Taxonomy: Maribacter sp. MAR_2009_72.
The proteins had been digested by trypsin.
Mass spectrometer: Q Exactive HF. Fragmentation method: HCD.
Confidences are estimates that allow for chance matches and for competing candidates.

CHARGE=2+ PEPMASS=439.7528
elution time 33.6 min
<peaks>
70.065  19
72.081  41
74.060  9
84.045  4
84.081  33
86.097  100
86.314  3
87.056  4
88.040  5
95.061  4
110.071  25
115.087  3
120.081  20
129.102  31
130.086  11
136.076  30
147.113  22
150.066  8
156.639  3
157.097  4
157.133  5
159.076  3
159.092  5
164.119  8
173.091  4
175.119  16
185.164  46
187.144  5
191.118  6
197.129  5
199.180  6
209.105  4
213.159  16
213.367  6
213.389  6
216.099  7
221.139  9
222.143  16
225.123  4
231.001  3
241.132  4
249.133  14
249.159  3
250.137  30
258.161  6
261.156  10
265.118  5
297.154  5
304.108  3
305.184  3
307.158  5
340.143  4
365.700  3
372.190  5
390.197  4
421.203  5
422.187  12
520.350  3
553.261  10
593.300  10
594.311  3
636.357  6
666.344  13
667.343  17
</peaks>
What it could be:
  VLLYEGGK (0.99)
Modifications: none
Elemental formula: C41H67N9O12
Theoretical neutral mass: 877.4909 Da
Intensity explained: 50%
Cleavages seen: 5 of 7
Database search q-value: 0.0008
Order not shown by the fragments: V1-L2
Peak annotations: V immonium at 72.081, E-H2O immonium at 84.045, K-NH3 immonium at 84.081, L/I immonium at 86.097, y1-H2O at 129.102, y1-NH3 at 130.086, Y immonium at 136.076, y1 at 147.113, a2 at 185.164, b2 at 213.159, y3 at 261.156, y4-H2O at 372.190, y4 at 390.197, y5 at 553.261, y6 at 666.344